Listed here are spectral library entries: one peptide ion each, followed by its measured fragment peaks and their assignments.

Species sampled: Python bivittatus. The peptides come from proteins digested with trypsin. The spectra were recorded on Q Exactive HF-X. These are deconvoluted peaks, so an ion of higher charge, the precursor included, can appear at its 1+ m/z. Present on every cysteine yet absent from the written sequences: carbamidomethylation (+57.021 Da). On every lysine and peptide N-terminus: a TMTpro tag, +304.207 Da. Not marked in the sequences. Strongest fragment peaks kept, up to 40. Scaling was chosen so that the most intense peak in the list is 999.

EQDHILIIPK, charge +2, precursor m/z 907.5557
110.072 58 immonium H
230.170 84
233.180 37
305.214 67 whole tag
388.288 29
434.257 99 b(1)
451.320 130 y(1)
477.319 25 HILI internal
547.370 22
548.373 999 y(2)
562.316 41 b(2)
661.457 197 y(3)
677.343 279 b(3)
760.489 30
774.541 60 y(4)
786.407 58 a(4)
814.402 400 b(4)
887.625 98 y(5)
899.490 74 a(5)
927.486 385 b(5)
994.515 24
997.532 40
1000.709 24 y(6)
1012.573 20 a(6)
1040.570 464 b(6)
1106.598 44
1111.620 60
1125.660 55 a(7)
1130.564 104
1137.769 38 y(7)
1153.654 420 b(7)
1194.630 22
1238.744 25 a(8)
1243.648 36
1266.738 286 b(8)
1394.678 21
1652.964 83
1657.981 147
1796.093 22
1814.105 437 precursor
Match confidence: 99%

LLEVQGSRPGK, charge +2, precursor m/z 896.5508
230.170 27
233.180 11
305.214 25 whole tag
390.303 18 a(1)
418.298 47 b(1)
451.320 24 y(1)
531.382 23 b(2)
605.394 31 y(3)
660.425 31 b(3)
759.492 16 b(4)
848.986 11
887.547 18 b(5)
905.548 19 y(6)
1033.605 25 y(7)
1132.675 46 y(8)
1187.708 26 b(8)
1261.718 28 y(9)
1359.790 26
1374.801 55 y(10)
1487.889 13
1559.922 17
1562.930 20
1569.844 21
1613.932 25
1616.941 25
1619.952 15
1630.955 308
1634.968 301
1659.958 28
1662.974 32
1664.968 11
1727.972 28
1775.066 66
1792.091 999 precursor
Match confidence: 99%

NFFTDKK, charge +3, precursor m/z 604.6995
230.170 245
232.177 71
233.180 160
305.214 171 whole tag
388.288 78
419.258 185 b(1)
451.320 193 y(1)
538.331 76 a(2)
566.326 125 b(2)
713.395 102 b(3)
723.486 190
728.503 111
883.622 217 y(2)
929.469 283 b(5)
939.562 127
1048.670 94
1053.684 165
1099.697 87 y(4)
1201.632 76
1208.802 262
1246.766 82 y(5)
1346.734 87
1419.773 111
1426.795 119
1472.788 240
1479.809 121
1484.823 97
1489.811 147
1491.810 611
1495.829 71
1496.833 245
1499.839 103
1501.848 474
1507.873 72
1579.910 75
1582.918 67
1633.920 76
1650.945 666
1654.959 999
1812.083 522 precursor
Match confidence: 99%